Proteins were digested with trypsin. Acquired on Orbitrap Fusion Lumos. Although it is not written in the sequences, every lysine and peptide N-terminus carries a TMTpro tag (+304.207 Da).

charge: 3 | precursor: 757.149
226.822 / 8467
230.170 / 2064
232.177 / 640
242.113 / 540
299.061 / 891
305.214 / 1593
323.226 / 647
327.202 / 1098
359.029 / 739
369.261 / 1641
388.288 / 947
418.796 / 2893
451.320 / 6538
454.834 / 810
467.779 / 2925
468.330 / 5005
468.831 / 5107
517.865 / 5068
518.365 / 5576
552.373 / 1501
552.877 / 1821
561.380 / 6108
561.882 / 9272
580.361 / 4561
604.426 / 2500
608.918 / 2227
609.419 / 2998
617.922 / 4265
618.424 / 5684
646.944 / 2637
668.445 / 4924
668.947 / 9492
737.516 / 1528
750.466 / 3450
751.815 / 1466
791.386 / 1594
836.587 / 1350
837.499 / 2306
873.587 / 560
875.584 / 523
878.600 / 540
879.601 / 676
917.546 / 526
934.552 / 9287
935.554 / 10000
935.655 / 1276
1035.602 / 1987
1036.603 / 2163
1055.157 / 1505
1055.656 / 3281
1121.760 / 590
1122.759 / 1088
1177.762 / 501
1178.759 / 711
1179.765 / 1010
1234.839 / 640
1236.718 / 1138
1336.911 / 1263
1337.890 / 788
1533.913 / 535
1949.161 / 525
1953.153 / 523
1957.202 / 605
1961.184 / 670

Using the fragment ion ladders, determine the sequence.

Since the precursor at m/z 757.149 has charge 3+, its neutral mass is 2268.425 Da.

Here is the y series, read from the C-terminus and starting from water plus a proton (19.018):
y1 451.320: +432.302 = K(+304.21)
y2 580.361: +129.041 = E
y4 750.466: +170.105 = maybe A + V, or G + L/I; order not shown
y5 837.499: +87.033 = S
y6 934.552: +97.053 = P
y7 1035.602: +101.050 = T
Intact peptide (MH+) less the final y ion: 1233.83 = a stretch of undetermined residues

Reading from the N-terminal end, the b series starts at a proton (1.007):
b1 737.516: +736.509 = K(+304.21) with the terminal +304.21
b2 836.587: +99.071 = V
b3 935.655: +99.068 = V
b5 1121.760: +186.105 = maybe S + V; order not shown
b6 1234.839: +113.079 = L/I

From these steps alone: KVV[186.105 Da]LTPS[170.105 Da]EK. Mass does not tell L from I, so L stands for either.

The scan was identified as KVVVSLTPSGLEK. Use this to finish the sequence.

186.105 Da is VS, whose residues add up to 186.100.
170.105 Da is GL, whose residues add up to 170.106.
Whole peptide: calculated 2268.424 Da, measured 2268.425.

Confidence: high, 99%
Fragment annotation:
ion	m/z
int PSG	242.113
tag ion	305.214
b1^2	369.261
b2^2	418.796
y1	451.320
y6^2	467.779
b3^2	468.330
b3^2 13C	468.831
b4^2	517.865
b4^2 13C	518.365
b5-18^2	552.373
b5-18^2 13C	552.877
b5^2	561.380
y2	580.361
b6-18^2	608.918
b6-18^2 13C	609.419
b6^2	617.922
b6^2 13C	618.424
b7^2	668.445
b1	737.516
y4	750.466
b2	836.587
y5	837.499
y6	934.552
y6 13C	935.554
b3	935.655
y7	1035.602
y7 13C	1036.603
b5	1121.760
b6	1234.839